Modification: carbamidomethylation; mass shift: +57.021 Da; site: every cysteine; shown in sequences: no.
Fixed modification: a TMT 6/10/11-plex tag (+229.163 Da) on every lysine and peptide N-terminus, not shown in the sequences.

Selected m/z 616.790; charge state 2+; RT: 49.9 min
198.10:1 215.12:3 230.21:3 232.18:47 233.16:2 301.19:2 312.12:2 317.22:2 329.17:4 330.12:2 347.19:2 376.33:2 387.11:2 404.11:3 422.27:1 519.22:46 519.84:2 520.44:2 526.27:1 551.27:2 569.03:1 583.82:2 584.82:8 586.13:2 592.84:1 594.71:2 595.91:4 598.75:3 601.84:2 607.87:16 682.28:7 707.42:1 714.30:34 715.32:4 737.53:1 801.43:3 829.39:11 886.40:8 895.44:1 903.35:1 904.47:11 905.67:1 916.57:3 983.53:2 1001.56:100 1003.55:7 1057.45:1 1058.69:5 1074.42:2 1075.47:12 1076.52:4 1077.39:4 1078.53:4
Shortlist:
#1 SSDYFGN(deam)GR 99%
Modifications: deamidation on N7; Chemical formula: C50[13C]4H78N13[15N]O19; Bonds covered: 6 of 8; Residues the ladder does not order: S2-D3, F5-G6
Peak labels: {"y2-NH3": 215.12, "y2": 232.18, "y3-H2O": 329.17, "y3": 347.19, "b3": 519.22, "precursor-H2O^2": 607.87, "b4": 682.28, "y6": 714.30, "y6 13C": 715.32, "a5": 801.43, "y7 or b5": 829.39, "b6": 886.40, "y8": 916.57, "b7": 1001.56, "b8": 1058.69}

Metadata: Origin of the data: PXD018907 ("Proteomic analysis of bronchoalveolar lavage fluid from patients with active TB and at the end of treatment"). Sample source (organism): Homo sapiens. The sample: material: bronchoalveolar lavage fluid supernatant; mixed groups: active TB pretreatment and end of treatment in one TMT set; extract: albumin and IgG depleted, C18 StageTip fractionated peptides; fraction: fraction 4. Protease: trypsin. These are CID spectra acquired on Orbitrap Fusion Lumos. The fragment scans are low resolution (about ±0.5 m/z).